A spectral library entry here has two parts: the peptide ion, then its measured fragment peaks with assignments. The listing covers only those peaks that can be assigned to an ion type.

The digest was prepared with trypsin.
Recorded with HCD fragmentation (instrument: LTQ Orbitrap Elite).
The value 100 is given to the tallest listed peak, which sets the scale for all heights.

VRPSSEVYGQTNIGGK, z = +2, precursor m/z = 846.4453
> 129.102 [30%] y1-H2O+
> 147.114 [26%] y1+
> 204.134 [40%] y2+
> 239.151 [33%] b2-NH3+
> 256.177 [25%] b2+
> 261.156 [100%] y3+
> 374.241 [30%] y4+
> 488.281 [21%] y5+
> 755.412 [36%] b7+
> 774.412 [27%] y8+
> 837.423 [46%] precursor-H2O++
> 837.925 [72%] precursor-NH3++
> 918.462 [38%] b8+
> 1318.632 [47%] b12+
> 1431.739 [32%] b13+
> 1436.708 [30%] y14+
> 1488.762 [21%] b14+
> 1545.757 [21%] b15+
Conf.: good, 90%

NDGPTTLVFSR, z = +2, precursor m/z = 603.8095
> 175.119 [53%] y1+
> 202.081 [39%] a2+
> 230.078 [65%] b2+
> 287.101 [29%] b3+
> 460.764 [38%] y8++
> 508.290 [82%] y4+
> 621.367 [97%] y5+
> 722.430 [56%] y6+
> 920.522 [54%] y8+
> 977.536 [100%] y9+
Conf.: firm, 99%

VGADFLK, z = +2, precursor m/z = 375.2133
> 120.081 [100%] F immonium
> 129.103 [13%] a2+
> 130.087 [7%] y1-NH3+
> 147.113 [17%] y1+
> 157.097 [4%] b2+
> 228.136 [5%] b3+
> 260.199 [16%] y2+
> 343.162 [10%] b4+
> 407.265 [3%] y3+
> 593.332 [6%] y5+
> 650.353 [43%] y6+
Conf.: firm, 98%

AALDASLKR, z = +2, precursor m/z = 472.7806
> 143.082 [54%] b2+
> 175.119 [36%] y1+
> 228.173 [54%] a3+
> 256.166 [9%] b3+
> 287.688 [12%] y5++
> 303.214 [6%] y2+
> 336.689 [9%] y6-NH3++
> 345.201 [16%] y6++
> 401.743 [50%] y7++
> 416.299 [7%] y3+
> 437.258 [20%] y8++
> 503.330 [28%] y4+
> 574.368 [47%] y5+
> 689.395 [100%] y6+
> 802.479 [51%] y7+
Conf.: firm, 99%